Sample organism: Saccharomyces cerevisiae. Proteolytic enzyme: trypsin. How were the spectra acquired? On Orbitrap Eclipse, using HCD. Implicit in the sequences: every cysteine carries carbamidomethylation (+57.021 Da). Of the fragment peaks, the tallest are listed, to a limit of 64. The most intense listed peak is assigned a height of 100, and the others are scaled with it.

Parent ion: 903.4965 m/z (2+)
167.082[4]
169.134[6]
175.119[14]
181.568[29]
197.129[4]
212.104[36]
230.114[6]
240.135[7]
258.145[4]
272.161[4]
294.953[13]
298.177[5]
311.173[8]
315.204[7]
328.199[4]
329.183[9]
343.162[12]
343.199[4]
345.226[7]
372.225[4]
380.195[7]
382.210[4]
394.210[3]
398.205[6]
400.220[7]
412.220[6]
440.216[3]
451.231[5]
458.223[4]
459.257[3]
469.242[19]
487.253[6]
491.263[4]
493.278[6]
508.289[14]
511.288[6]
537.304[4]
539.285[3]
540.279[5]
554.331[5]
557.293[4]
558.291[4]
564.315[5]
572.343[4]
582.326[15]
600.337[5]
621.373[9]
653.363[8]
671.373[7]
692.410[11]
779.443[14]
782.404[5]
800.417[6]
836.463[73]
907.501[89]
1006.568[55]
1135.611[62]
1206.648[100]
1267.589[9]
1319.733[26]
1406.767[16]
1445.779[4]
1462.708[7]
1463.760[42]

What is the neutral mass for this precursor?
A neutral mass of 1804.978 Da follows from (m/z − 1.00728) × 2.

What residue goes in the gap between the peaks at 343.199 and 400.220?
Gap: 57.021 | Match: glycine (G) | Residue mass: 57.021

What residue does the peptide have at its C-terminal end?
That is arginine (R).

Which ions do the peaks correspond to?
175.12 = y1 | 212.10 = b3-H2O | 230.11 = b3 | 240.14 = LGS-H2O internal | 258.15 = LGS internal | 272.16 = SAL internal | 315.20 = a4 | 328.20 = y2-NH3 | 329.18 = SALG internal | 343.20 = b4 | 345.23 = y2 | 372.23 = a5 | 382.21 = b5-H2O | 400.22 = b5 | 459.26 = a6 | 469.24 = b6-H2O | 487.25 = b6 | 491.26 = y3-NH3 | 508.29 = y3 | 572.34 = a7 | 582.33 = b7-H2O | 600.34 = b7 | 621.37 = y4 | 653.36 = b8-H2O | 671.37 = b8 | 692.41 = y5 | 779.44 = y6 | 782.40 = b9-H2O | 800.42 = b9 | 836.46 = y7 | 907.50 = y8 | 1006.57 = y9 | 1135.61 = y10 | 1206.65 = y11 | 1319.73 = y12 | 1406.77 = y13 | 1445.78 = y14-H2O

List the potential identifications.
ASALGSLAEVAGSALYK(+42.01)R (prob. 99%)

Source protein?
eIF-2-alpha kinase activator GCN1 (GCN1, P33892), residues 2040 to 2057.